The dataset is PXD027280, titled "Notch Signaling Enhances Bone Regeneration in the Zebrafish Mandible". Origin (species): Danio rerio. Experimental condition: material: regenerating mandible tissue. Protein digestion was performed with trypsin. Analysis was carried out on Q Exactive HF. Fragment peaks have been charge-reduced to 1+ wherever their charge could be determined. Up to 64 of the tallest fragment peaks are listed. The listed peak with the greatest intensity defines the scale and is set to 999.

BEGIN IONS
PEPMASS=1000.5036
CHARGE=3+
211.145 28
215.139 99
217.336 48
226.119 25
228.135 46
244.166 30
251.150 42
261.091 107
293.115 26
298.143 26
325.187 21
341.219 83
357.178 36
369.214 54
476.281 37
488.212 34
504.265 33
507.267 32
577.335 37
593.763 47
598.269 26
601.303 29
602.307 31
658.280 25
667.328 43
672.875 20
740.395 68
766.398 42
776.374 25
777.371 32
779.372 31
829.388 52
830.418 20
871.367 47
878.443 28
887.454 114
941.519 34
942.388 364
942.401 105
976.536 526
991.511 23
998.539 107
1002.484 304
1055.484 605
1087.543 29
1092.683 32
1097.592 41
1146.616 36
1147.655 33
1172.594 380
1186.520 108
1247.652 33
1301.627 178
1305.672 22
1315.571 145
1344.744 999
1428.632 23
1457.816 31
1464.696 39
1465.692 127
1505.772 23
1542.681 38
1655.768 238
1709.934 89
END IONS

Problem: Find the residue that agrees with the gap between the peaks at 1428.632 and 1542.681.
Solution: The two peaks differ by 114.049; this matches asparagine (N), residue mass 114.043.

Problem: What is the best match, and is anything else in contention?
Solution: {"HLESMSDAAIMELNLPTGIPIVYELDK": 0.99}

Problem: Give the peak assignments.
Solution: internal-LP = 211.145, internal-LN = 228.135, b2 = 251.150, internal-ME = 261.091, internal-YE = 293.115, internal-NLP = 325.187, internal-LNL = 341.219, internal-ELN = 357.178, internal-LPTG = 369.214, y4 = 504.265, b11++ = 593.763, b5 = 598.269, b12++ = 658.280, y5 = 667.328, y12++ = 672.875, y6 = 766.398, b8 = 871.367, b9 = 942.401, y8 = 976.536, b10 = 1055.484, b11 = 1186.520, b12 = 1315.571, y12 = 1344.744, b13 = 1428.632, y13 = 1457.816, b14 = 1542.681, b15 = 1655.768

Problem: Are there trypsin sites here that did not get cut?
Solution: It has none.

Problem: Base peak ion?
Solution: The m/z 1344.744 peak is y12, meaning the last 12 residues (PTGIPIVYELDK), charge 1+.

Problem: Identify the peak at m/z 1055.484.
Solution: The identity of the m/z 1055.484 peak is b10: the first 10 residues (HLESMSDAAI), charge 1+.

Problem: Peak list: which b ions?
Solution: b2, b5, b8, b9, b10, b11, b12, b13, b14 and b15.